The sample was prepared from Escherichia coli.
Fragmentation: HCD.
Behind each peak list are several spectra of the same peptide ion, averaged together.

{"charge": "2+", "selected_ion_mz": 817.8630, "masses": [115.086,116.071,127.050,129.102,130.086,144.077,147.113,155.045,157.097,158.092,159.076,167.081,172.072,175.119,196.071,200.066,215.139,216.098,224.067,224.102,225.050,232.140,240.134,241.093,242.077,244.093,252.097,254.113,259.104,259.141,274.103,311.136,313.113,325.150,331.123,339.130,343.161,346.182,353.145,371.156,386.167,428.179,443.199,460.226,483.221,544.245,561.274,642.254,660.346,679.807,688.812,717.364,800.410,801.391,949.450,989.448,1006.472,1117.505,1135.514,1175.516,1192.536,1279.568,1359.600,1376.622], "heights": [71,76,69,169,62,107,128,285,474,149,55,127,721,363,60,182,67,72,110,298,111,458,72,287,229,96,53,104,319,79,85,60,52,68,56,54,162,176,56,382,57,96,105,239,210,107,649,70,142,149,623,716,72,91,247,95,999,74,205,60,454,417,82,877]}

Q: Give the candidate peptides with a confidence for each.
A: NGSPSGEGMTGVTNNGR
Assignment confidence: high

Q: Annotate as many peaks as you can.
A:
175.119	y1
232.140	y2
346.182	y3
460.226	y4
561.274	y5
660.346	y6
717.364	y7
949.450	y9
1006.472	y10
1135.514	y11
1192.536	y12
1279.568	y13
1376.622	y14
688.812	y14++
172.072	b2
259.104	b3
158.092	y1-NH3
544.245	y5-NH3
801.391	y8-NH3
989.448	y10-NH3
1117.505	y11-H2O
1359.600	y14-NH3
679.807	y14-H2O++
155.045	b2-NH3
241.093	b3-H2O
242.077	b3-NH3
339.130	b4-NH3
144.077	a2
129.102	internal GV-CO
157.097	internal GV
159.076	internal TG
216.098	internal TN
244.093	internal GEG
274.103	internal SGE
331.123	internal SGEG
371.156	internal PSGE
428.179	internal PSGEG

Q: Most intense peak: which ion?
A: The ion y10 gives the peak at m/z 1006.472; it corresponds to the last 10 residues (GMTGVTNNGR), charge 1+.

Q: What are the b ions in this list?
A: b2 and b3.

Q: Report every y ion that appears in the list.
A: y1, y2, y3, y4, y5, y6, y7, y9, y10, y11, y12, y13 and y14.